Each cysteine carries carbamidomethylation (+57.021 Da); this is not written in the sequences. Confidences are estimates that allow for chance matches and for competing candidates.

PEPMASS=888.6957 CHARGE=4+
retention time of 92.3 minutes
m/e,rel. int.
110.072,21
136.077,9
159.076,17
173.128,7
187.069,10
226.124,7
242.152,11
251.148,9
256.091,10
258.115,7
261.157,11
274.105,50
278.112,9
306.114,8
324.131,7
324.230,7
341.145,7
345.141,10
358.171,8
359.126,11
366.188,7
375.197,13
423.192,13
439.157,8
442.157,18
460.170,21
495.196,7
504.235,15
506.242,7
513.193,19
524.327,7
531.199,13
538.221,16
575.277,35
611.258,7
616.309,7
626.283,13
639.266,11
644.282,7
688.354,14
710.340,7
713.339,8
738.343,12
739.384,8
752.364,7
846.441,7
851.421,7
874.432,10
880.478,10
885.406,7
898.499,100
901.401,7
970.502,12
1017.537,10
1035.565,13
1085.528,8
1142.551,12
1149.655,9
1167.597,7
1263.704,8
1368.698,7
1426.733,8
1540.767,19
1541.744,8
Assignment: TGDADAITVDGEHVYLAGLINYDLHPIIAENNK
Estimated confidence: 90%
Modifications: none
Calculated mass: 3550.7580 Da
Precursor mass error: -1.2 ppm
Bonds covered: 15 of 32
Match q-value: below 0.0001
Annotated peaks: y2 +NK (261.157); y3 +N (375.197); y4 +E (504.235); y5 +A (575.277); y6 +I (688.354); y8 +PI (898.499); y9 +H (1035.565); y12 +YDL (1426.733); y13 +N (1540.767); b2 +TG (159.076); b3 +D (274.105); b4 +A (345.141); b5 +D (460.170); b6 +A (531.199); b7 +I (644.282); y3-NH3 (358.171); y8-H2O (880.478); y9-H2O (1017.537); b3-H2O (256.091); b5-H2O (442.157); b6-H2O (513.193); b7-H2O (626.283); internal-DA (187.069); internal-LAG (242.152); internal-LH (251.148); internal-NY (278.112); internal-GEH (324.131); internal-PII (324.230); internal-DGEH (439.157); H immonium (110.072); Y immonium (136.077)

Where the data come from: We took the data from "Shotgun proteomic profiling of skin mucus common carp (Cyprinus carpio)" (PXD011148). Sample species: Cyprinus carpio. Sample details: material: skin mucus; treatment: non-exposed control; group: non-exposed control. Proteins were proteolysed with trypsin. Spectra from TripleTOF 5600.